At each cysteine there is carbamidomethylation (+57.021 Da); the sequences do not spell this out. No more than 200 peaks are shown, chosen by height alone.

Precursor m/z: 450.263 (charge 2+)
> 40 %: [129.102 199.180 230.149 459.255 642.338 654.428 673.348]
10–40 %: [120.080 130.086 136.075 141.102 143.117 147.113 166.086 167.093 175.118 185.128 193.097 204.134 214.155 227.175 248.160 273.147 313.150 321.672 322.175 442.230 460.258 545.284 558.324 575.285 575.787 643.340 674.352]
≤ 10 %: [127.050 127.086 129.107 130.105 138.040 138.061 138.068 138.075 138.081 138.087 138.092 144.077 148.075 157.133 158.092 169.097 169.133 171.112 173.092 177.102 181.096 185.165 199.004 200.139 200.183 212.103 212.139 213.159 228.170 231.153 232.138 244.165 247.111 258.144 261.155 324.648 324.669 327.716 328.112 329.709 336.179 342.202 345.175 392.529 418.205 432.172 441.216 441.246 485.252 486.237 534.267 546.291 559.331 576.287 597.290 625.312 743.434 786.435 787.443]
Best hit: LIDVPNTK
Est. probability: 99%
Modifications: none; Elemental formula: C40H70N10O13; Theoretical neutral mass: 898.5124 Da; Bond coverage: 6 of 7; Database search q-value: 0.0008; Observed mass: 898.511 Da; Stretches of unproven order: P5-N6
Peaks accounted for:
199.180	a(2)
459.255	y(4)
230.149	y(2)-H2O
129.102	y(1)-H2O
673.348	y(6)
558.324	y(5)
147.113	y(1)
460.258	y(4) isotope
674.352	y(6) isotope
313.150	PNT internal
227.175	b(2)
248.160	y(2)
442.230	y(4)-NH3
130.086	y(1)-NH3
786.435	y(7)
200.183	a(2) isotope
441.246	y(4)-H2O
231.153	y(2)-H2O isotope
342.202	b(3)
559.331	y(5) isotope
787.443	y(7) isotope
345.175	y(3)-NH3
130.105	y(1)-H2O isotope

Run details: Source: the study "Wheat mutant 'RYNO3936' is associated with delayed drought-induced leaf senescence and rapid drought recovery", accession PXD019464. Sample organism: Triticum aestivum. Recorded for this sample: material: leaf. Protein digestion was performed with trypsin. Spectra from Orbitrap Fusion.